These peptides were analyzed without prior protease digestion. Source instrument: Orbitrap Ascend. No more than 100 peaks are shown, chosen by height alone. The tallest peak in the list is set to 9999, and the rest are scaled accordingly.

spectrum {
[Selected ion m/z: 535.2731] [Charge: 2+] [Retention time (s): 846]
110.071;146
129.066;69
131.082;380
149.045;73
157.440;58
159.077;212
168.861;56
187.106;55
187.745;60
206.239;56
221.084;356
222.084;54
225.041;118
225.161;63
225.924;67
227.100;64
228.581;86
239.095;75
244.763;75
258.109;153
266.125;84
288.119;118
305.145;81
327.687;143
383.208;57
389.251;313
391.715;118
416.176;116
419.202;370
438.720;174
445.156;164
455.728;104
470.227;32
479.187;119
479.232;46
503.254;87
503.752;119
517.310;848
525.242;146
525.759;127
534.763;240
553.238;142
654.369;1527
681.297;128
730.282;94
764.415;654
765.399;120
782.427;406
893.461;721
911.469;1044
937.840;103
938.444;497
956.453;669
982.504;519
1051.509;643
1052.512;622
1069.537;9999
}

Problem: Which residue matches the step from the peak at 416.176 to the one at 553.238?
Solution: Difference 137.062, in line with histidine (H) (residue mass 137.059).

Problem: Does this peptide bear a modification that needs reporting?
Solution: No modifications to list.

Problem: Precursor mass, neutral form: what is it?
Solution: The calculation (m/z − 1.00728) × 2 returns 1068.532 Da.

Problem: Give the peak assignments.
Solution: y3 at 389.251 | y4 at 517.310 | y5 at 654.369 | y5(2+) at 327.687 | y6 at 782.427 | y6(2+) at 391.715 | y7 at 911.469 | y8 at 982.504 | b2 at 159.077 | b3 at 288.119 | b4 at 416.176 | b5 at 553.238 | b6 at 681.297 | b7(2+) at 419.202 | b8 at 938.444 | y6-18 at 764.415 | y6-17 at 765.399 | y6-17(2+) at 383.208 | y7-18 at 893.461 | a2 at 131.082 | a5 at 525.242 | p at 1069.537 | imm H at 110.071

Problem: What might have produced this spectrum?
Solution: SAEQHQRTL (almost certain)

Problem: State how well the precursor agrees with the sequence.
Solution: Calculated m/z 535.2729 implies an error of +0.4 ppm.

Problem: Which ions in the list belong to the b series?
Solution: b2, b3, b4, b5, b6, b7 and b8.

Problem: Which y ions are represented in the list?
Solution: y3, y4, y5, y6, y7 and y8.